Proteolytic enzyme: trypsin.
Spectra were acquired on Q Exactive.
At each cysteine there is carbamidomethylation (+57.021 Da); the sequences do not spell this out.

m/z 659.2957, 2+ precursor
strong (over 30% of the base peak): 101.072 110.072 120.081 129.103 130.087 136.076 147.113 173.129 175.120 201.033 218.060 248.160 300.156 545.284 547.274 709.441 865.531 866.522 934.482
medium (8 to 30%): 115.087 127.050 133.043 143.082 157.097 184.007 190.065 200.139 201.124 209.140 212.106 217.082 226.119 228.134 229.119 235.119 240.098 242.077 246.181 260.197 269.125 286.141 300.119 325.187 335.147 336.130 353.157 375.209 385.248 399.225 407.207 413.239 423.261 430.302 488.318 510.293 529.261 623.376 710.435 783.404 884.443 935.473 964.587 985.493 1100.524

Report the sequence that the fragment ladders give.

A neutral mass of 1316.577 Da follows from the precursor at m/z 659.2957 with charge 2+.

y ions in order from the C-terminus, measured from water plus a proton (19.018):
y1 147.113: +128.095 = K
y2 260.197: +113.084 = L/I
y3 423.261: +163.064 = Y
y4 510.293: +87.032 = S
y5 623.376: +113.083 = L/I
y6 783.404: +160.028 = C(+57.02)
y7 884.443: +101.039 = T
y8 985.493: +101.050 = T
y9 1100.524: +115.031 = D
Interval from the last y ion to the full peptide (MH+): 217.06 = a gap that fits C(+57.02) + G (order open)

The steps fix (217.06 Da)DTTCLSYLK, where a mass stands for residues that they leave open. Leu and Ile weigh the same, so both are written L.

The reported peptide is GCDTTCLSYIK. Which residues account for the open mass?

- GC[Carbamidomethyl]: calculated 217.052, observed 217.06
The peptide's calculated mass is 1316.574 Da.

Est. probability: 99%
Labelled peaks:
129.10  y1-H2O
130.09  y1-NH3
133.04  imm C(cam)
136.08  imm Y
147.11  y1
190.07  a2
218.06  b2
260.20  y2
423.26  y3
510.29  y4
623.38  y5
783.40  y6
884.44  y7
985.49  y8
1100.52  y9